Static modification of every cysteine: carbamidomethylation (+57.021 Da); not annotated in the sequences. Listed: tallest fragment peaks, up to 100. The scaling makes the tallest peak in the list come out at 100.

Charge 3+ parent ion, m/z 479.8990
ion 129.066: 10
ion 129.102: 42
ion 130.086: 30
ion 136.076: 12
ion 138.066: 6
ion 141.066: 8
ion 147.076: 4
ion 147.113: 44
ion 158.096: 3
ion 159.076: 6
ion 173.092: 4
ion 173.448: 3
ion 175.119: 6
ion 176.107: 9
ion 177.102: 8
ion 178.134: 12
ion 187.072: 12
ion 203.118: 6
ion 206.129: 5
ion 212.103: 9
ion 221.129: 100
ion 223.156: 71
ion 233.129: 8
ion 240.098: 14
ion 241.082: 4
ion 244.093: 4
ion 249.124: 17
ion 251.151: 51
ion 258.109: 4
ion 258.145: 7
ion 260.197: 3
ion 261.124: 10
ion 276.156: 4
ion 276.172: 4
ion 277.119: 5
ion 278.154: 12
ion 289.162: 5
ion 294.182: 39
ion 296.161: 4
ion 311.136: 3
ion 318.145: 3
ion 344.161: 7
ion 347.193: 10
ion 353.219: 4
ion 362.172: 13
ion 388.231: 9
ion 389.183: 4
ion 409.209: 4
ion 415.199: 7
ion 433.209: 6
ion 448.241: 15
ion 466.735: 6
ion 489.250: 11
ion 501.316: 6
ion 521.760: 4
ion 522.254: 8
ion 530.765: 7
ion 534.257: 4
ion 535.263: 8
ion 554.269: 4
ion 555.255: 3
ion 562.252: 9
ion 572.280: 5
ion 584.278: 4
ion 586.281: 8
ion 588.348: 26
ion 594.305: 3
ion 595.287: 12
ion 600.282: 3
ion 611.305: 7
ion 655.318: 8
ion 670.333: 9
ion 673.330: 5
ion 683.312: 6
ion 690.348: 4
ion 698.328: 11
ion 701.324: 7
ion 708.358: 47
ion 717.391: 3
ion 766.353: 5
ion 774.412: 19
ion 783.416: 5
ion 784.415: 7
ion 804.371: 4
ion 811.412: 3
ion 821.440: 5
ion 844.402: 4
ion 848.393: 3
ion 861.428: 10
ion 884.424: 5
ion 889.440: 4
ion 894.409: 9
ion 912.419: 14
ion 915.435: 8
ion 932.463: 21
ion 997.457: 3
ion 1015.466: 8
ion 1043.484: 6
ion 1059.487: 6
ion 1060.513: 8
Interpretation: TFEQASREPNMK
Est. probability: 99%
Molecular formula: C60H96N18O21S; Calculated monoisotopic mass: 1436.6718 Da; Precursor error: +2.3 ppm; Protein match: Anaerobic ribonucleoside-triphosphate reductase (nrdD, D5RA83); Position in protein: 26-37; Order not shown by the fragments: T1-F2, S6-E8, P9-N10
Assigned peaks:
y1-H2O+ 129.102
y1-NH3+ 130.086
y1+ 147.113
a2+ 221.129
b2+ 249.124
y2-NH3+ 261.124
y2+ 278.154
y8++ 466.735
y4+ 489.250
y9-H2O++ 521.760
y9-NH3++ 522.254
y9++ 530.765
y10-H2O++ 586.281
y10++ 595.287
y5-H2O+ 600.282
y7-NH3+ 844.402
y7+ 861.428
y8-NH3+ 915.435
y8+ 932.463
y9+ 1060.513
Likely also present: HLPYTAEK/2 at m/z 479.75, with b2+ 251.151, y2+ 276.156, y3+ 347.193, y4+ 448.241, y5+ 611.305, y6+ 708.358, y7+ 821.440

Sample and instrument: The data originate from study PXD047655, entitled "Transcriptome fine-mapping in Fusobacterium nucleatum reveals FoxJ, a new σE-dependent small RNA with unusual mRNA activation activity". Source organism: Fusobacterium nucleatum subsp. nucleatum ATCC 23726. Experimental condition: strain: ATCC 23726; material: cells; genome: NZ_CP028109.1. Proteolysis: trypsin. Note that the data were acquired on Orbitrap Fusion with HCD fragmentation.